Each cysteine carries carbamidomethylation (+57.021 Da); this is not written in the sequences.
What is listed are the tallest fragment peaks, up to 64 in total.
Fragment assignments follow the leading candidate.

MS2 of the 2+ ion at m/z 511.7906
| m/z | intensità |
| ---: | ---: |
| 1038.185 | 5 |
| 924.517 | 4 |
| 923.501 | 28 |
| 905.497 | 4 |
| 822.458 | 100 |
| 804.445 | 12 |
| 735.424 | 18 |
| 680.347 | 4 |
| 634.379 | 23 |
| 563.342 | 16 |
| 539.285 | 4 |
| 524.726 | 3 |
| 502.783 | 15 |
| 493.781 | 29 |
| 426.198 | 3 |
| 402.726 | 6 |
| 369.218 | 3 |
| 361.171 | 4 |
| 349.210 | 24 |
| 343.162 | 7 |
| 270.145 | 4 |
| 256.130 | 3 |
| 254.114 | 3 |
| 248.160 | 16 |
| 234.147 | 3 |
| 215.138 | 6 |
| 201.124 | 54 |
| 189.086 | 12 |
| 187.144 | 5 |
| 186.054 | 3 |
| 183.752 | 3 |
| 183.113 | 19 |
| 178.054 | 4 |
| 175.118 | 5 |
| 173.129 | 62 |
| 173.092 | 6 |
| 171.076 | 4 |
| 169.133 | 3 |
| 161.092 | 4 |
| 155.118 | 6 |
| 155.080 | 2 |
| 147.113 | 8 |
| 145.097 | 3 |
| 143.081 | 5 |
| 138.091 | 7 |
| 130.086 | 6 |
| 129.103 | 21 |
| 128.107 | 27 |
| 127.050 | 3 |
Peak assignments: {"147.113": "y1", "248.160": "y2", "349.210": "y3", "563.342": "y5", "634.379": "y6", "735.424": "y7", "822.458": "y8", "923.501": "y9", "201.124": "b2", "129.103": "y1-H2O", "130.086": "y1-NH3", "804.445": "y8-H2O", "402.726": "y8-H2O(2+)", "905.497": "y9-H2O", "183.113": "b2-H2O", "270.145": "b3-H2O", "173.129": "a2", "502.783": "precursor-H2O(2+)", "145.097": "int(TA-CO)", "155.080": "int(TA-H2O)", "161.092": "int(TS-CO)", "171.076": "int(TS-H2O)", "173.092": "int(TA)", "187.144": "int(TI-CO)", "189.086": "int(TS)", "215.138": "int(TI)", "361.171": "int(TSTA)"}
Matches: {"VTSTATITTK": "99%"}
Molecular formula: C43H79N11O17
Calculated monoisotopic mass: 1021.5655 Da
Precursor error: +1.1 ppm
Explained intensity: 78%
Bonds covered: 8 of 9
Source protein: Paxillin-B (paxB, Q8MML5)
Position in protein: 178-187
Species: Dictyostelium discoideum
Precursor neutral mass: 1021.567 Da
Order not shown by the fragments: T6-I7

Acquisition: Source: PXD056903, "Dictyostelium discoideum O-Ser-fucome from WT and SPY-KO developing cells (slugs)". The sample under study is from Dictyostelium discoideum. Experimental condition: strain: AX3; genotype: wild type; treatment: immunoprecipitation with anti-O-Ser-fucose antibody; extract: anti-FOS immunoprecipitate. Digestion of the proteins employed trypsin. The measurements used Q Exactive Plus as the mass spectrometer and HCD for fragmentation.